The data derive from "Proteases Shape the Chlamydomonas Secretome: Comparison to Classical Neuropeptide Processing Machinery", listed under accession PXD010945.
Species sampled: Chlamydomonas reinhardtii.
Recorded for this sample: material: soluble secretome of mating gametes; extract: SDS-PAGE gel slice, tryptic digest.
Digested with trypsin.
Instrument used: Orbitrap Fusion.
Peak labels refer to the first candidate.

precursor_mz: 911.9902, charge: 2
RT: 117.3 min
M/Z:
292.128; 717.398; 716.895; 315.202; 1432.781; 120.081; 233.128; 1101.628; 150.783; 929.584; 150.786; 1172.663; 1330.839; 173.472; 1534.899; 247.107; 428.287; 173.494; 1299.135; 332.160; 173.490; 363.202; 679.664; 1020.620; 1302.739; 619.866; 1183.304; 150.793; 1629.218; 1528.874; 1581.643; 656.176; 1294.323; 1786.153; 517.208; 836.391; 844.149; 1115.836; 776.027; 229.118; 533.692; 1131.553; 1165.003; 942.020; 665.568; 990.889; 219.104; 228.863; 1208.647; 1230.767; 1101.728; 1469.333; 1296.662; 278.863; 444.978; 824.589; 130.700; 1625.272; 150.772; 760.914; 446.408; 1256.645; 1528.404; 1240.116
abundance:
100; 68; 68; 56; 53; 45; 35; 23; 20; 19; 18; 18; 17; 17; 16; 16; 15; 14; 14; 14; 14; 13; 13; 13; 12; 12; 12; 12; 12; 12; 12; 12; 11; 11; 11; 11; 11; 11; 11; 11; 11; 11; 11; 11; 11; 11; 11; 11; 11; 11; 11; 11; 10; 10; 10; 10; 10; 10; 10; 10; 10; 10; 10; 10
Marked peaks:
315.202 y3 +PAK
428.287 y4 +L
929.584 y9
1101.628 y11 +GD
1172.663 y12 +A
1432.781 y14 +PY
716.895 y14++
292.128 b3 +SGF
332.160 internal PYA
120.081 immonium F
717.398 y14++ 13C
Leading candidate: SGFVPYAGDGFALLLPAK
ID confidence: good
Alternatives: -
Modified residues: none; Molecular formula: C88H131N19O23; Monoisotopic mass: 1821.9665 Da; Cleavages seen: 7 of 17; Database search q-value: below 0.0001; Taxon: Chlamydomonas reinhardtii; Measured neutral mass: 1821.966 Da